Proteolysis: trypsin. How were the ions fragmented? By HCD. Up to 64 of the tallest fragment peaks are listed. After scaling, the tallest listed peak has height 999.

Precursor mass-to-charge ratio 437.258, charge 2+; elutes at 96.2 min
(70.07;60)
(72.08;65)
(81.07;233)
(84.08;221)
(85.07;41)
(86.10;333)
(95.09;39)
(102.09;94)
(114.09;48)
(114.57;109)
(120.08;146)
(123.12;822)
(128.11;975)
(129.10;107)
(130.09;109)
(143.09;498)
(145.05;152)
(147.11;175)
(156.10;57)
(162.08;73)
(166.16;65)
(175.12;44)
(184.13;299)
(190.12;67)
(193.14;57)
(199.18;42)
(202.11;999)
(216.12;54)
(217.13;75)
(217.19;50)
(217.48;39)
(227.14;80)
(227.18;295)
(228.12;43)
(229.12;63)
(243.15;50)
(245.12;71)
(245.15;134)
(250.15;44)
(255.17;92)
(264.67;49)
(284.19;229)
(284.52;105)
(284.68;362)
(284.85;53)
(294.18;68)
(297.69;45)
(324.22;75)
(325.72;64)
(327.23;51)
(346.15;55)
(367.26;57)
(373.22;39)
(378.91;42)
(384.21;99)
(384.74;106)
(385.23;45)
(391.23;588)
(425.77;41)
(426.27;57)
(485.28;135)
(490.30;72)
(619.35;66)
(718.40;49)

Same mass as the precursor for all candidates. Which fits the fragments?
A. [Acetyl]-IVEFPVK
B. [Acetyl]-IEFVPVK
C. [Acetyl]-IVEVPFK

Option: C; peptide: [Acetyl]-IVEVPFK.

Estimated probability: 0.90
Marked peaks:
y1 147.11
y2 294.18
y3 391.23
y4 490.30
y5 619.35
y6 718.40
b1 156.10
b2 255.17
b3 384.21
y1-H2O 129.10
y1-NH3 130.09
y3-H2O 373.22
a1 128.11
a2 227.18
imm(P) 70.07
imm(V) 72.08
imm(K-NH3) 84.08
imm(L/I) 86.10
imm(F) 120.08